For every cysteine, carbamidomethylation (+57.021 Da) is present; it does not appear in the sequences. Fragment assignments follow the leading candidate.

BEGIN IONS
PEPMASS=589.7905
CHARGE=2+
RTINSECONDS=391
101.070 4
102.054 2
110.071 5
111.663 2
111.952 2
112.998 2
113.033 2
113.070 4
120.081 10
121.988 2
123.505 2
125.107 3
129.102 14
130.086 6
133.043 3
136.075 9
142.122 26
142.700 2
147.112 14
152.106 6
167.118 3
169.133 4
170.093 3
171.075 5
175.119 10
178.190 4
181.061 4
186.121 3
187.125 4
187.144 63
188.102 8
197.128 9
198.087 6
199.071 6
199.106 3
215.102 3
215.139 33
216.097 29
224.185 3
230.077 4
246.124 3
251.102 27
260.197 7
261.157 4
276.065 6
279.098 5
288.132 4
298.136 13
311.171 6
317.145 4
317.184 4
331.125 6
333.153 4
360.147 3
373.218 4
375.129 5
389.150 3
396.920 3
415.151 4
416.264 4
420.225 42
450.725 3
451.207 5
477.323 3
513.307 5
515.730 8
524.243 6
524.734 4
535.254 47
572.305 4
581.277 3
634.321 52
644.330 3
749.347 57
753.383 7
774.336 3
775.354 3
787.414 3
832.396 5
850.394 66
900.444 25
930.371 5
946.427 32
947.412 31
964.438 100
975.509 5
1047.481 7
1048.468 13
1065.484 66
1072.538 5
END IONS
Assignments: [(147.112, "y1 +K"), (260.197, "y2 +L"), (420.225, "y3 +C"), (535.254, "y4 +D"), (634.321, "y5 +V"), (749.347, "y6 +D"), (850.394, "y7 +T"), (964.438, "y8 +N"), (1065.484, "y9 +T"), (215.139, "b2 +IT"), (644.330, "b6"), (129.102, "y1-H2O"), (130.086, "y1-NH3"), (946.427, "y8-H2O"), (947.412, "y8-NH3"), (1047.481, "y9-H2O"), (1048.468, "y9-NH3"), (524.243, "y9-H2O++"), (524.734, "y9-NH3++"), (197.128, "b2-H2O"), (311.171, "b3-H2O"), (187.144, "a2"), (581.277, "precursor-NH3++"), (188.102, "internal TN-CO"), (198.087, "internal TN-H2O"), (215.102, "internal DV"), (216.097, "internal TN"), (276.065, "internal DC"), (317.145, "internal TNT"), (331.125, "internal NTD"), (375.129, "internal VDC"), (389.150, "internal DCL"), (133.043, "Imm-C(cam)")]
Plausible peptides:
  ITNTDVDCLK	near certain
PTMs: only the fixed ones
Elemental formula: C48H83N13O19S
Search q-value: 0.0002
Stretches of unproven order: none

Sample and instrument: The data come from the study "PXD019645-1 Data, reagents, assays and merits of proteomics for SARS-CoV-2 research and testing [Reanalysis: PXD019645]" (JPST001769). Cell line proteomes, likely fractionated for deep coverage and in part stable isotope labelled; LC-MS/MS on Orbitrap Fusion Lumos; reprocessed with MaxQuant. Proteolytic enzyme: trypsin. The mass spectrometer was Orbitrap Fusion Lumos.